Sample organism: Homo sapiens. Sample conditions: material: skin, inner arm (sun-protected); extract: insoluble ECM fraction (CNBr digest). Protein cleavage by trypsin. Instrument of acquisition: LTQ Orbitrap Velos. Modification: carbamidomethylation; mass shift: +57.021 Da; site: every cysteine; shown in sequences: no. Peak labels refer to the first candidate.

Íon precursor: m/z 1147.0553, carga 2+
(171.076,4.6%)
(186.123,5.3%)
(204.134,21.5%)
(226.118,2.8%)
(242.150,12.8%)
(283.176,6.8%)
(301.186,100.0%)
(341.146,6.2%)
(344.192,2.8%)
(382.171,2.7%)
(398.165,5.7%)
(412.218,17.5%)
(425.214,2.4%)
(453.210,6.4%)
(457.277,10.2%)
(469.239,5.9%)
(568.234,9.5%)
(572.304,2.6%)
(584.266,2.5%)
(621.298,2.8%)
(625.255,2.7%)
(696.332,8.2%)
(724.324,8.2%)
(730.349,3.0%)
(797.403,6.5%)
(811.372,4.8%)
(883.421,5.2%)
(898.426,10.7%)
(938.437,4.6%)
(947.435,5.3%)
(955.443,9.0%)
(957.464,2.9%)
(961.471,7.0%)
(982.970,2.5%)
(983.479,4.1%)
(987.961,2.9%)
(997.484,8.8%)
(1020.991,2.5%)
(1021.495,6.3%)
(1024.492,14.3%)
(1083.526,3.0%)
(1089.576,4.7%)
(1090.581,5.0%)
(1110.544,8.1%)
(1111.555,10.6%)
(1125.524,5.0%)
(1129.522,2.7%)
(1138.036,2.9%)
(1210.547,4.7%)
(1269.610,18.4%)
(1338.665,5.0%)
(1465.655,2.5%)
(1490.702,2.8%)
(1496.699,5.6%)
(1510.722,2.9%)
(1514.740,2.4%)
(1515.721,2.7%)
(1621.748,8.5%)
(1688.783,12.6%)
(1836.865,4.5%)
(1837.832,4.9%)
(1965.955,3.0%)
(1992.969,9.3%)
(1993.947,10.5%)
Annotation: 204.134 y2 +GK; 301.186 y3 +P; 457.277 y5 +GV; 572.304 y6 +D; 797.403 y9 +PGA; 1024.492 y12 +P(+15.99)GG; 1210.547 y14 +GE; 1338.665 y15 +K; 1510.722 y17 +GD; 961.471 y21 2+; 955.443 b11; 1083.526 b12 +K; 1269.610 b14 +GE; 1496.699 b17 +P(+15.99)GG; 1836.865 b21; 947.435 b22 2+ +G; 186.123 y2-H2O; 283.176 y3-H2O; 938.437 b11-NH3; 987.961 b23-H2O 2+; 1138.036 parent-H2O 2+; 171.076 P(+15.99)G internal; 226.118 PGA internal; 242.150 P(+15.99)K internal; 341.146 PGAD internal; 382.171 P(+15.99)GGPG internal; 398.165 PGADG internal; 412.218 P(+15.99)GP(+15.99)K internal; 453.210 P(+15.99)GGPGA internal; 469.239 P(+15.99)GP(+15.99)KG internal; 584.266 P(+15.99)GP(+15.99)KGD internal
Proposed peptide: GGLGSP(+15.99)GP(+15.99)KGDKGEP(+15.99)GGPGADGVPGK (long shot)
Precursor neutral mass: 2292.096 Da